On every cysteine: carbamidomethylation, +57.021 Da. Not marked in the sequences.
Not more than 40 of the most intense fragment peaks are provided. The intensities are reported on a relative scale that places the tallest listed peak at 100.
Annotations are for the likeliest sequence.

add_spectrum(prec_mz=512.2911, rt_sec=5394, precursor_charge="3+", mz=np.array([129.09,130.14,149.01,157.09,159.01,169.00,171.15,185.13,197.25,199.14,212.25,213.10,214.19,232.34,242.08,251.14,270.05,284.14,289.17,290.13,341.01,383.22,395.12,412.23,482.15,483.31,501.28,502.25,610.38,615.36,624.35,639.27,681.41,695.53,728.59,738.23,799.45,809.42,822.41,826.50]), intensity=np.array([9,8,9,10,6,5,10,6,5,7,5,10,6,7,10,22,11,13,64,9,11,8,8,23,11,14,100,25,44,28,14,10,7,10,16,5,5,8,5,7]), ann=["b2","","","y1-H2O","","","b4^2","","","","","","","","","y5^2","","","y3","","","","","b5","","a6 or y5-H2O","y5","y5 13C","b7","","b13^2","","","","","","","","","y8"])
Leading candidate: AGPDAVVVVLLPDGGR
How sure: 99%
Mods: none; Calculated mass: 1533.8515 Da; Intensity explained: 58%; Backbone bonds with an ion: 7 of 15; Source protein: Cystathionine beta-synthase (MSMEG_5270, A0R2X8); Residues the ladder does not order: A1-G2, P3-D4, V9-L11, P12-D13, G14-R16

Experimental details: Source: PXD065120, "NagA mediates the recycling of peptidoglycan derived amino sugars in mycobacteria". Origin (species): Mycolicibacterium smegmatis. Recorded for this sample: material: whole cells; medium: Middlebrook 7H9; time: mid-exponential phase (OD600 0.8); genotype: nagA deletion mutant. The peptides result from digestion with trypsin. The measurements were made on Orbitrap Fusion. Fragments were measured at unit resolution, so match them within 0.5 m/z.